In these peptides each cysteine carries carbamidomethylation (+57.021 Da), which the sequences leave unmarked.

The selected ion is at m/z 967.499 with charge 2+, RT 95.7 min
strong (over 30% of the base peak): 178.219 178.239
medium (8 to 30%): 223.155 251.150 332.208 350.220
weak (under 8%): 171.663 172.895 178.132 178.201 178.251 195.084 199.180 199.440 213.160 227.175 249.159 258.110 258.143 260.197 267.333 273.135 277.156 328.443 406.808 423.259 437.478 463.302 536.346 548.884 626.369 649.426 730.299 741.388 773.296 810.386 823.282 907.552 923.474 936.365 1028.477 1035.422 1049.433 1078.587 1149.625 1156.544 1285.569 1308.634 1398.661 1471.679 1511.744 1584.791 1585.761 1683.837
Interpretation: HLVIYDDGDQEILYLK
Reliability: 0.99
PTMs: none
Matched intensity: 35%
Observed mass: 1932.983 Da
Ions assigned: 251.150 b2, 223.155 a2, 332.208 b3-H2O, 350.220 b3, 1285.569 b11, 536.346 y4, 463.302 b4, 423.259 y3, 1398.661 b12, 1028.477 b9, 1683.837 y14, 1471.679 y12, 1078.587 y9, 649.426 y5, 741.388 b6, 1511.744 b13, 1584.791 y13, 1156.544 b10, 626.369 b5, 260.197 y2, 1308.634 y11

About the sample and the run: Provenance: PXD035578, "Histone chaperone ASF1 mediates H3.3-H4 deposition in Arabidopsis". The sample was prepared from Arabidopsis thaliana. Sample details: strain: Col-0; method: IP-MS, 140 min gradient, Orbitrap. The proteins had been digested by trypsin. The method of fragmentation was HCD.